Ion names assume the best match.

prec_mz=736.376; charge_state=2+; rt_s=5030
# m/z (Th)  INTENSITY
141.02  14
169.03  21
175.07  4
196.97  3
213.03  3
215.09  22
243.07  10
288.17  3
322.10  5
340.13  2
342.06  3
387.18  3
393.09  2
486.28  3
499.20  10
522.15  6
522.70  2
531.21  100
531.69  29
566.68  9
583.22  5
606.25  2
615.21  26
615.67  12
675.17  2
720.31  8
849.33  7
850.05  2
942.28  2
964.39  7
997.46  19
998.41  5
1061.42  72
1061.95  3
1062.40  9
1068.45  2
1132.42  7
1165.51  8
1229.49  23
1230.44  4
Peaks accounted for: y1 at 175.07 | a2 at 215.09 | b2 at 243.07 | y2 at 288.17 | b3-H2O at 322.10 | b3 at 340.13 | y3 at 387.18 | b4-H2O at 393.09 | y4 at 486.28 | y9-H2O++ at 522.15 | y9++ at 531.21 | y10++ at 566.68 | y11++ at 615.67 | y6 at 720.31 | y7 at 849.33 | y8 at 964.39 | y9 at 1061.42 | y10 at 1132.42 | y11 at 1229.49 | y11 M+1 at 1230.44
Best candidate: EIPAPDESM[+15.9949]VVIR
Probability: 99%
PTMs: oxidation on M9
Formula: C63H106N16O22S
Calculated mass: 1470.7388 Da
Intensity explained: 64%
Backbone bonds with an ion: 10 of 12
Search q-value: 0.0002
Order not shown by the fragments: E1-I2, S8-M9

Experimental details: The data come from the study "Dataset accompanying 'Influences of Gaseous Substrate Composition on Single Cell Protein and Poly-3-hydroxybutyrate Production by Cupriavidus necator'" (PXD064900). Origin (species): Cupriavidus necator H16. Conditions of this sample: strain: H16 (ATCC 17699); material: cell pellet; medium: defined minimal medium DSM 55 modified. Proteolysis: trypsin. Spectra from Orbitrap Fusion Lumos. Fragment m/z values are accurate only to about 0.5.